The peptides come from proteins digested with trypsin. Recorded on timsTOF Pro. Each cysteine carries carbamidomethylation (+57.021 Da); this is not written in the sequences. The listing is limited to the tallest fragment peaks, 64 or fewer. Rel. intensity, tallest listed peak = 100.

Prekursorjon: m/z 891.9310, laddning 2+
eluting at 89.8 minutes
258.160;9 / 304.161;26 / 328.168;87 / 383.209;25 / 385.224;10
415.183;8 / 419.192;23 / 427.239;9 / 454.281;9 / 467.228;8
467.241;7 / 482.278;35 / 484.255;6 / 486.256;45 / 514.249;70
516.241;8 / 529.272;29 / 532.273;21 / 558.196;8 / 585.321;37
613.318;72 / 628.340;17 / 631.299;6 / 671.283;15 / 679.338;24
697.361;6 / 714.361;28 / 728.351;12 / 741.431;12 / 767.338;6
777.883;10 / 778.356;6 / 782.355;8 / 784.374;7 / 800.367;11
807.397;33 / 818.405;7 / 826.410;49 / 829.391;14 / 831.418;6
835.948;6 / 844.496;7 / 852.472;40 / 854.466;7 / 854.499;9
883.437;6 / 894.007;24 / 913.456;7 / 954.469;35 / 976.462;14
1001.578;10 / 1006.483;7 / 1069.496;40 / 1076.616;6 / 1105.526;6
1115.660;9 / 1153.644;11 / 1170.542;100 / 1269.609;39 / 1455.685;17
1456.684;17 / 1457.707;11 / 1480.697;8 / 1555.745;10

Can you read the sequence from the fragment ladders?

Converting the precursor at m/z 891.9310 (2+) to neutral mass gives 1781.847 Da.

y ions in order from the C-terminus, measured from water plus a proton (19.018):
y2 304.161: +285.143 = perhaps E + R, or V + W (order unknown)
y3 419.192: +115.031 = D
y4 532.273: +113.081 = L/I
y5 679.338: +147.065 = F
y6 807.397: +128.059 = Q
y7 954.469: +147.072 = F
y8 1069.496: +115.027 = D
y9 1170.542: +101.046 = T
y10 1269.609: +99.067 = V
y11 1455.685: +186.076 = W
Remaining mass between the last y ion and MH+: 327.17 = a gap, left open

b ions read from the N-terminal end; the starting point is a proton (1.007):
b ion 328.168: +327.161 = a gap, left open
b ion 514.249: +186.081 = W
b ion 613.318: +99.069 = V
b ion 714.361: +101.043 = T
b ion 829.391: +115.030 = D
b ion 976.462: +147.071 = F

These steps get as far as <327.161>WVTDFQFLD<285.143>, leaving the gaps open. L is written for L/I.

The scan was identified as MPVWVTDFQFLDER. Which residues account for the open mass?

The gap of 327.161 is MPV, calculated 327.162.
The gap of 285.143 is ER, calculated 285.144.
Total: 1781.845 Da calculated, 1781.847 Da from the precursor.

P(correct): 99%
Peak annotations: 304.161: y2+ | 328.168: b3+ | 383.209: internal PVW | 385.224: internal VWV | 419.192: y3+ | 482.278: internal PVWV | 486.256: a4+ | 514.249: b4+ | 532.273: y4+ | 585.321: a5+ | 613.318: b5+ | 679.338: y5+ | 714.361: b6+ | 728.351: y11++ | 777.883: y12++ | 807.397: y6+ | 826.410: y13++ | 829.391: b7+ | 954.469: y7+ | 976.462: b8+ | 1069.496: y8+ | 1170.542: y9+ | 1269.609: y10+ | 1455.685: y11+ | 1456.684: y11+ M+1